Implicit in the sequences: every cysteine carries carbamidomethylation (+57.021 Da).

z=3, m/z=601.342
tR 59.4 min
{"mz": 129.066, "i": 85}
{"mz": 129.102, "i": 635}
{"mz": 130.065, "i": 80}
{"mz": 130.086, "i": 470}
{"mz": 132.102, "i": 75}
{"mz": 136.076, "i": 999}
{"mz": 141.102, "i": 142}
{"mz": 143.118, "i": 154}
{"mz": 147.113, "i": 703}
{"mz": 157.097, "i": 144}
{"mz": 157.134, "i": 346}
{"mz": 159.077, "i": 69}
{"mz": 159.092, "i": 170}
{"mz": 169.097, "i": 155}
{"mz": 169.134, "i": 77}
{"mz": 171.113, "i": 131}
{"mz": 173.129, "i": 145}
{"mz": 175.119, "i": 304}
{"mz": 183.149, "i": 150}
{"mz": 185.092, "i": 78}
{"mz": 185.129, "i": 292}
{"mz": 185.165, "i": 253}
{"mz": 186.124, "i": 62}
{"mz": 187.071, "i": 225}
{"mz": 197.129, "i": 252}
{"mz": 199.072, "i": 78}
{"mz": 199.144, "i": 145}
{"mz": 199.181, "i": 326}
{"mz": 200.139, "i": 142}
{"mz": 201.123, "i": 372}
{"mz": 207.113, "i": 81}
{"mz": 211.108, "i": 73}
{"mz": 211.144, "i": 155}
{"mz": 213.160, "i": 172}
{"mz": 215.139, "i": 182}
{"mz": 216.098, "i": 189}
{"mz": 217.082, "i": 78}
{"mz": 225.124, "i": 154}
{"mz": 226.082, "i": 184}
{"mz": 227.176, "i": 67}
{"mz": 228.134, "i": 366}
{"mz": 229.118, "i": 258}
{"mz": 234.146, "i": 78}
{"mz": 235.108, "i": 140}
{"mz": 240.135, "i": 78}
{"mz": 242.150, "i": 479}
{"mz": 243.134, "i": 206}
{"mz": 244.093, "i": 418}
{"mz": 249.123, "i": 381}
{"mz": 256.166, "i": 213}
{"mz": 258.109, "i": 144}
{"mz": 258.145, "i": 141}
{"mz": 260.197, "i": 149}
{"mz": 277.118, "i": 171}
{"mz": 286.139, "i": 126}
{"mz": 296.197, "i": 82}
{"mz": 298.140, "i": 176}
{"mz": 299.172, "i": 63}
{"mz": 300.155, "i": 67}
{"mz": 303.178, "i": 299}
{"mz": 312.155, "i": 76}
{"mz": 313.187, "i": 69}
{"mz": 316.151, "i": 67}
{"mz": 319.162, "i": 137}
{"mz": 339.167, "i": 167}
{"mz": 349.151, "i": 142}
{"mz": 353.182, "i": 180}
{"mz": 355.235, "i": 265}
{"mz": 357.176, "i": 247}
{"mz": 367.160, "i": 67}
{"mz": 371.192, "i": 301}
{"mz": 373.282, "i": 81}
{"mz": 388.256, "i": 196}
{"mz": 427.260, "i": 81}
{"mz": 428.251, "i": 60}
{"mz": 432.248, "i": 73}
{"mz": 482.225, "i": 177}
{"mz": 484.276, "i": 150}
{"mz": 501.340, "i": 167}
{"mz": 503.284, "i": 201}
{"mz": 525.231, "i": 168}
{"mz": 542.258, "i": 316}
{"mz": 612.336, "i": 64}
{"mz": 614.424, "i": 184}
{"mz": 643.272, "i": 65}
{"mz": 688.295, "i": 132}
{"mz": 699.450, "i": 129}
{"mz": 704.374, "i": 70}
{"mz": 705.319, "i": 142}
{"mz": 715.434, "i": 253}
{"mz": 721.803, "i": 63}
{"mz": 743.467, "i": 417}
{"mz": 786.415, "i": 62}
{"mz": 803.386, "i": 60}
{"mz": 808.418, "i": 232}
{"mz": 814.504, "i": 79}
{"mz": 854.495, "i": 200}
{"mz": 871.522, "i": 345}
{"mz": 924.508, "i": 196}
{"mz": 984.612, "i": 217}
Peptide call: NELNAYLLQELQLIK
P(correct): 99%
Modifications: none
Bonds covered: 12 of 14
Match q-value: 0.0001
Protein: UDP-N-acetylmuramoyl-tripeptide--D-alanyl-D-alanine ligase (murF, B6ELH9)
Observed mass: 1801.004 Da
Order not shown by the fragments: N1-E2, N4-A5
Explained peaks: {"immonium Y": 136.076, "y1": 147.113, "y1-H2O": 129.102, "y1-NH3": 130.086, "b2": 244.093, "y6": 743.467, "y7": 871.522, "b5": 542.258, "internal LQE": 371.192, "internal LLQ": 355.235, "b3": 357.176, "y8": 984.612, "y7-NH3": 854.495, "a2": 216.098, "b2-H2O": 226.082, "y5": 614.424, "internal LQE-H2O": 353.182, "b5-NH3": 525.231, "y4": 501.340, "b3-H2O": 339.167, "internal LLQE": 484.276, "y2": 260.197, "internal NAY": 349.151, "b6": 705.319, "b6-NH3": 688.295, "y3": 373.282, "y7-H2O++": 427.260, "internal LNA": 299.172}

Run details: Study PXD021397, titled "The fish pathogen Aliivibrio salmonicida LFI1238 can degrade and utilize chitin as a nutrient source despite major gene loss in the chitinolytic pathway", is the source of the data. Source organism: Aliivibrio salmonicida LFI1238. Recorded for this sample: strain: LFI1238; medium: minimal medium with 1% beta-chitin as sole carbon source; time: mid-exponential phase. The enzyme used for digestion was trypsin. Instrument = Q Exactive; fragmentation = HCD.